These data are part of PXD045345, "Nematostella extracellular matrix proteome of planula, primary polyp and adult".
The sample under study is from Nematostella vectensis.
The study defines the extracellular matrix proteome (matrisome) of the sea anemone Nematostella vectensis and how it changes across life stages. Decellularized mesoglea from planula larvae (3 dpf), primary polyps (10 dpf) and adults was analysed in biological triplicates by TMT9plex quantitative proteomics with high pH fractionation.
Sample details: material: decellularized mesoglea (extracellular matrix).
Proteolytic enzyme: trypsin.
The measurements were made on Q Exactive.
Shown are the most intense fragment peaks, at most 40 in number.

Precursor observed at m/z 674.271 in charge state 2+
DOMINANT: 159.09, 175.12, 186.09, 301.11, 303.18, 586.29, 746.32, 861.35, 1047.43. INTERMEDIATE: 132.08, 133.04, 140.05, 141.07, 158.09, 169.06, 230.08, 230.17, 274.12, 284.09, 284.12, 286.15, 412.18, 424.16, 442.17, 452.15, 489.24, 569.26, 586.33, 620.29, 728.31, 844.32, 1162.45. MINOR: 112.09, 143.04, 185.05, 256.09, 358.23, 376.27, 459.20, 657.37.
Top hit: ANDWDC(cam)PGEQR - 99%
Mods: carbamidomethylation on C6
Formula: C54H78N18O21S
Cleavages seen: 8 of 10
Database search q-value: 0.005
Taxon: Nematostella vectensis
Precursor neutral mass: 1346.527 Da
Residues the ladder does not order: A1-N2, G8-E9
Fragment annotation:
586.29  y5
746.32  y6
861.35  y7
159.09  immonium W
303.18  y2
186.09  b2
301.11  b3
175.12  y1
1047.43  y8
169.06  b2-NH3
1162.45  y9
230.08  int ND
284.09  b3-NH3
569.26  y5-NH3
158.09  a2
489.24  y4
284.12  int PGE
412.18  int PGEQ
133.04  immonium C(cam)
286.15  y2-NH3
728.31  y6-H2O
844.32  y7-NH3
112.09  immonium R-NH3